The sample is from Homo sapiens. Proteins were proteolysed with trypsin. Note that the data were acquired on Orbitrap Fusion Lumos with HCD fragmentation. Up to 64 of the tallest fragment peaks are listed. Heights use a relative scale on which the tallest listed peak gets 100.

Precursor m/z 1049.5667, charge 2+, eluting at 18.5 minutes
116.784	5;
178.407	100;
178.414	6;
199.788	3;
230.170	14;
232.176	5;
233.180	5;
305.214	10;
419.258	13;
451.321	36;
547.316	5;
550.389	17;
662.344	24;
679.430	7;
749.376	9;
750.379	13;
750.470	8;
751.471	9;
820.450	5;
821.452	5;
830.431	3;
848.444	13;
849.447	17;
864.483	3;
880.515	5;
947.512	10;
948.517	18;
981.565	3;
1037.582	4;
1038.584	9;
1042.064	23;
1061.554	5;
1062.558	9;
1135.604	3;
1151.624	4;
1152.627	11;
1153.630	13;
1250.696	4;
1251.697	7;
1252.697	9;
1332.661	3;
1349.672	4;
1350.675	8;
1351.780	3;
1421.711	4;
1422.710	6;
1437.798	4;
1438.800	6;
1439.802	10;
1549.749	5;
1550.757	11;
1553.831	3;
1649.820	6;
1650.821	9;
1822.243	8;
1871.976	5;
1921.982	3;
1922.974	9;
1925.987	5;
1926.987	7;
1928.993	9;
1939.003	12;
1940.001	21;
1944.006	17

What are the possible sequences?
(tmtpro)-NQDSVVNGTEAEVK(tmtpro)
Match probability: 0.99

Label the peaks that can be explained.
451.321 [y1]; 550.389 [y2]; 679.430 [y3]; 750.470 [y4]; 1037.582 [y7]; 1151.624 [y8]; 1250.696 [y9]; 419.258 [b1]; 547.316 [b2]; 662.344 [b3]; 749.376 [b4]; 848.444 [b5]; 947.512 [b6]; 1061.554 [b7]; 830.431 [b5-H2O]; 820.450 [a5]; 305.214 [cleaved tag]